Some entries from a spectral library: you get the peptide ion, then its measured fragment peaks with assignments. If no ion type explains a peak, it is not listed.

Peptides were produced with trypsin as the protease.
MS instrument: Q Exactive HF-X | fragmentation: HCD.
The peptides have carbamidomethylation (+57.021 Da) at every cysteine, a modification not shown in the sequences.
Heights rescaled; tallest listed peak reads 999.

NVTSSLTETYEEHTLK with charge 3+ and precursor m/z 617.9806
102.057 111 [Imm-E]
129.104 73 [y(1)-H2O]
130.088 61 [y(1)-NH3]
136.078 66 [Imm-Y]
147.115 137 [y(1)]
186.126 999 [a(2)]
214.122 251 [b(2)]
258.112 158 [internal TSS-H2O]
260.200 55 [y(2)]
276.123 56 [internal TSS]
361.252 103 [y(3)]
498.312 63 [y(4)]
625.807 53 [y(10)^2+]
627.353 74 [y(5)]
756.397 108 [y(6)]
819.907 63 [y(14)^2+]
1020.514 180 [y(8)]
1149.557 125 [y(9)]
1250.607 190 [y(10)]
Reliability: 99%